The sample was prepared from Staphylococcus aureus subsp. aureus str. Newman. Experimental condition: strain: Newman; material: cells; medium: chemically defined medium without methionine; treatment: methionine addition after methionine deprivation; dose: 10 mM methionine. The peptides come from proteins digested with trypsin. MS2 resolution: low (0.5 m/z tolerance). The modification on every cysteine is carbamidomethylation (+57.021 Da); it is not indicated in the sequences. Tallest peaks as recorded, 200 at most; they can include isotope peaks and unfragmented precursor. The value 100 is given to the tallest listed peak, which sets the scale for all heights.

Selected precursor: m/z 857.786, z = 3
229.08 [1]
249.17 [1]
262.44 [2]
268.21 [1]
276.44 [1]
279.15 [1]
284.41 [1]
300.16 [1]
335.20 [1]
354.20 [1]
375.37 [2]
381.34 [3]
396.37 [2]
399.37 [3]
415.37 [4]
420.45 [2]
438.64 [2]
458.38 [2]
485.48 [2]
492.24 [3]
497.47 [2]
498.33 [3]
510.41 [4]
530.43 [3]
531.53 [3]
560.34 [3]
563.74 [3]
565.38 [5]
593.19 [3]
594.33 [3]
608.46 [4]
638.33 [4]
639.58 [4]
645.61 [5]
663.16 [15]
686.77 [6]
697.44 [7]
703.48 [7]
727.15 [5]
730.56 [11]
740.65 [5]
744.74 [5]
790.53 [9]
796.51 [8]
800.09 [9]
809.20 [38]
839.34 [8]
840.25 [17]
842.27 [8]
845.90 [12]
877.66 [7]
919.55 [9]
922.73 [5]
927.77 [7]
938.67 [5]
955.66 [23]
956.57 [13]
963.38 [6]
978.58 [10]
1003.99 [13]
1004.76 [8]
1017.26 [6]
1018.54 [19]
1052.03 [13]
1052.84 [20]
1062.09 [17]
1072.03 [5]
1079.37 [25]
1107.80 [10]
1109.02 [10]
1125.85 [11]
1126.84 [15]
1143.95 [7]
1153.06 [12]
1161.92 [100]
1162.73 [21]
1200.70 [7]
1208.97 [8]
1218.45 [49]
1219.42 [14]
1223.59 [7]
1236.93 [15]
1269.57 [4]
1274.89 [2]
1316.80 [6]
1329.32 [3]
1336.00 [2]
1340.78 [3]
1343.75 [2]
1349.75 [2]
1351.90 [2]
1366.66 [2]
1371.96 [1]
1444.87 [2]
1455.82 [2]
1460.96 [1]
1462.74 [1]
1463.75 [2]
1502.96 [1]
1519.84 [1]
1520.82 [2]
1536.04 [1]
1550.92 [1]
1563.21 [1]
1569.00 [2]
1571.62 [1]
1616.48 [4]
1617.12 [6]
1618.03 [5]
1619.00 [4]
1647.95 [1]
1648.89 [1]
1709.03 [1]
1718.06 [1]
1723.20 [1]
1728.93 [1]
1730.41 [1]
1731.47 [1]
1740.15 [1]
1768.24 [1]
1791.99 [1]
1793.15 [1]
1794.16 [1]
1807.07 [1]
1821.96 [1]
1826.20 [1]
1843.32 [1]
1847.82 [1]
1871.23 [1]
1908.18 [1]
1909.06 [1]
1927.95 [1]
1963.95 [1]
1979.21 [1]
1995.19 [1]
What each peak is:
* 415.37 = y3
* 530.43 = y4
* 565.38 = b5
* 730.56 = y6
* 800.09 = y13-H2O 2+
* 809.20 = y13 2+
* 877.66 = y7
* 922.73 = y15 2+
* 938.67 = b8-NH3
* 955.66 = b8
* 956.57 = b8 iso1
* 978.58 = y8
* 1003.99 = y16 2+
* 1052.84 = b9 or y17-H2O 2+
* 1079.37 = b18 2+
* 1107.80 = y9
* 1153.06 = b19 2+ or y19-H2O 2+
* 1161.92 = y19 2+
* 1218.45 = y20 2+
* 1236.93 = y10
* 1336.00 = b11
* 1617.12 = y13
* 1618.03 = y13 iso1
Best candidate: K[+8.0142]IAEDYNIPFK[+8.0142]EETFTVDFLK[+8.0142], probability 0.99
Mods: a heavy SILAC label on K1, a heavy SILAC label on K11 and a heavy SILAC label on K21
Elemental formula: C102[13C]18H179N19[15N]6O36
Calculated monoisotopic mass: 2570.3371 Da
Matched intensity: 47%
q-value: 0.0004
Taxon: Staphylococcus aureus
Measured neutral mass: 2570.336 Da